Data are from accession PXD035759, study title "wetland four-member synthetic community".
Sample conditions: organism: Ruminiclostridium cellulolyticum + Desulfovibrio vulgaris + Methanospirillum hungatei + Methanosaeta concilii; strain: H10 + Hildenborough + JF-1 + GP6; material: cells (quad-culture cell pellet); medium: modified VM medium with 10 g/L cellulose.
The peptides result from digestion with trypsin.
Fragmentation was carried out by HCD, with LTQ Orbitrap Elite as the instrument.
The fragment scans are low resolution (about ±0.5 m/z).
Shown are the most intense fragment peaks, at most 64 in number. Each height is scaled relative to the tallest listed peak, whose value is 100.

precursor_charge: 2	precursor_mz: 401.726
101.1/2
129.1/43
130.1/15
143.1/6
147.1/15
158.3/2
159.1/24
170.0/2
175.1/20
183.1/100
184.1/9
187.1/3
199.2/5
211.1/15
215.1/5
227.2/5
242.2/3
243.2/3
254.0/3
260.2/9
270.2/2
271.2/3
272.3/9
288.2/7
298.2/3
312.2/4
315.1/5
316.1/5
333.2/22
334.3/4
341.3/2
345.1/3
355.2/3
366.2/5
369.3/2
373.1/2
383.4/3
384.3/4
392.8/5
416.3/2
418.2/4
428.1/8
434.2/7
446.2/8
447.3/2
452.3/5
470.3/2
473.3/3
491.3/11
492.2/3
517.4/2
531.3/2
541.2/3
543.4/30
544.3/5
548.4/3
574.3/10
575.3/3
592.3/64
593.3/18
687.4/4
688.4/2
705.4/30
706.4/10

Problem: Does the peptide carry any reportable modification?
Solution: The answer is no.

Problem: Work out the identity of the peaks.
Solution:
147.1 y1
333.2 y2
434.2 y3
491.3 y4
592.3 y5
705.4 y6
211.1 b2
312.2 b3
369.3 b4
470.3 b5
129.1 y1-H2O
316.1 y2-NH3
416.3 y3-H2O
473.3 y4-H2O
574.3 y5-H2O
687.4 y6-H2O
452.3 b5-H2O
183.1 a2
341.3 a4
159.1 imm. W
492.2 y4 13C
593.3 y5 13C
706.4 y6 13C

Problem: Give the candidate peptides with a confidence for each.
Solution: PITGTWK
Est. probability: 99%

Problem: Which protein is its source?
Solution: Kelch repeat-containing protein (Ccel_1097, B8HZV6, Ruminiclostridium cellulolyticum), residues 1510 to 1516.

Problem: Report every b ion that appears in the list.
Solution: b2, b3, b4 and b5.

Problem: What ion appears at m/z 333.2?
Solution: The m/z 333.2 peak is y2, meaning the last 2 residues (WK), charge 1+.

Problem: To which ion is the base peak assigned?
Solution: Ion a2 is the peak at m/z 183.1: the first 2 residues (PI), charge 1+, minus CO.